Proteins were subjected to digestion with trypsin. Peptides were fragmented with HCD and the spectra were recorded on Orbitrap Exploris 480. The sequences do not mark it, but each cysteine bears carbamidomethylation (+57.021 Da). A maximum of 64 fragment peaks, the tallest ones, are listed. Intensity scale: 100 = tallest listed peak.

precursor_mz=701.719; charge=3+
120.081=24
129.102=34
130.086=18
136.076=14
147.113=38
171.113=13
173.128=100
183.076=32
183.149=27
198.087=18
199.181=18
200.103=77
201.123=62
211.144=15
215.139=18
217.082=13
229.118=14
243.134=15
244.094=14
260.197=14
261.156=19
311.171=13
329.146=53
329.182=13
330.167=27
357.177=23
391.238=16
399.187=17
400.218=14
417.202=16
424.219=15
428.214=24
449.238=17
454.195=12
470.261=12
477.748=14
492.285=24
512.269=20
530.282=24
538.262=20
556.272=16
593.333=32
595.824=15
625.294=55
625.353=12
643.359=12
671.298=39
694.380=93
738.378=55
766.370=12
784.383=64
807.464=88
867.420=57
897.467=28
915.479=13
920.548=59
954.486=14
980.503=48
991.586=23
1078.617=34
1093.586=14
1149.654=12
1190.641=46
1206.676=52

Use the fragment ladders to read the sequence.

The precursor ion at m/z 701.719 carries charge 3+, so its neutral mass is 2102.135 Da.

From a start of water plus a proton (19.018), the y ions read from the C-terminal end:
y1 147.113: +128.095 = K
y2 260.197: +113.084 = L/I
y3 391.238: +131.041 = M
y4 492.285: +101.047 = T
y5 593.333: +101.048 = T
y6 694.380: +101.047 = T
y7 807.464: +113.084 = L/I
y8 920.548: +113.084 = L/I
y9 991.586: +71.038 = A
y10 1078.617: +87.031 = S
y11 1149.654: +71.037 = A
y12 1206.676: +57.022 = G
Intact peptide (MH+) less the final y ion: 896.47 = residues not identified by this step

For the b series, read from the N-terminus and start from a proton (1.007):
b2 200.103: +199.096 = a mass that would fit A + Q
b3 329.146: +129.043 = E
b4 428.214: +99.068 = V
b(n) 556.272: +128.058 = a mass that would fit Q, or A + G
b(n) 671.298: +115.026 = D
b(n) 784.383: +113.085 = L/I
b(n) 897.467: +113.084 = L/I
b(n) 954.486: +57.019 = G

Reading, N- to C-terminus: {199.096}EV{128.058}DLLGASALLTTTMLK (unresolved stretches are given as masses). Each L may be isoleucine.

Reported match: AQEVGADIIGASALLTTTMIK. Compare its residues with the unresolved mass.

199.096 Da is AQ, whose residues add up to 199.096.
128.058 Da is GA, whose residues add up to 128.059.
Calculated mass 2102.129 Da; observed 2102.135 Da.

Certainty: 0.99
Assignments: {"y1-H2O": 129.102, "y1-NH3": 130.086, "y1": 147.113, "internal IG": 171.113, "b2-NH3": 183.076, "b2": 200.103, "internal EV-CO": 201.123, "internal LT": 215.139, "internal EV": 229.118, "internal GAD": 244.094, "y2": 260.197, "b3": 329.146, "internal IGAS": 329.182, "internal QEV": 357.177, "y3": 391.238, "a4": 400.218, "b4": 428.214, "y4": 492.285, "b6-H2O": 538.262, "b6": 556.272, "y5": 593.333, "b7": 671.298, "y6": 694.380, "b8-H2O": 766.370, "b8": 784.383, "y7": 807.464, "b9": 897.467, "y8": 920.548, "b10": 954.486, "y9": 991.586, "y10": 1078.617, "y11": 1149.654, "y12": 1206.676}